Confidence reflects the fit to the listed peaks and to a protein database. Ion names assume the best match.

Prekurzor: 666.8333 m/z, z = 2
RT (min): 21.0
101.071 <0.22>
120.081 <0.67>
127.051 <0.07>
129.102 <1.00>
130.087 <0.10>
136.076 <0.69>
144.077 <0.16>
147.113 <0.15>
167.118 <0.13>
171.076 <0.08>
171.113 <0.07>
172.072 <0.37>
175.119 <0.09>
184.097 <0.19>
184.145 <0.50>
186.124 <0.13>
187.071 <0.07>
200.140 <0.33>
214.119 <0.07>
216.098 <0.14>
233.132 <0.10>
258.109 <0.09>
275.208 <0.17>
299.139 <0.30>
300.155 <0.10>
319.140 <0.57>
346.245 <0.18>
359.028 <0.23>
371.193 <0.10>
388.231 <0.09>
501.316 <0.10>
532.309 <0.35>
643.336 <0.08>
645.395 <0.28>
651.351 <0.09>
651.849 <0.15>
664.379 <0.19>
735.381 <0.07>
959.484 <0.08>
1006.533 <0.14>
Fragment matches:
  136.08 immonium Y
  175.12 y1
  299.14 a2
  388.23 y3
  501.32 y4
  664.38 y5
  1006.53 y7
Candidate: YYNK[Succinyl]YINVR
ID confidence: 99%
Also possible: none in contention
Theoretical neutral mass: 1331.6510 Da; Explained intensity: 18%; Cleavages seen: 5 of 8; From protein: ATP synthase F(0) complex subunit f, mitochondrial (Atp5mf, P56135); Protein positions: 45-53; Observed mass: 1331.652 Da; Residues the ladder does not order: N3-K4, N7-V8

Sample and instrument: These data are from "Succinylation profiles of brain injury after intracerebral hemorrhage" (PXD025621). The analysed material came from Mus musculus. Recorded for this sample: strain: C57BL/6; material: brain tissue; treatment: sham (saline injection); time: 3 days after surgery; extract: succinyllysine-enriched peptides. Proteins were digested with trypsin. Precursors were fragmented using HCD; instrument: Q Exactive HF.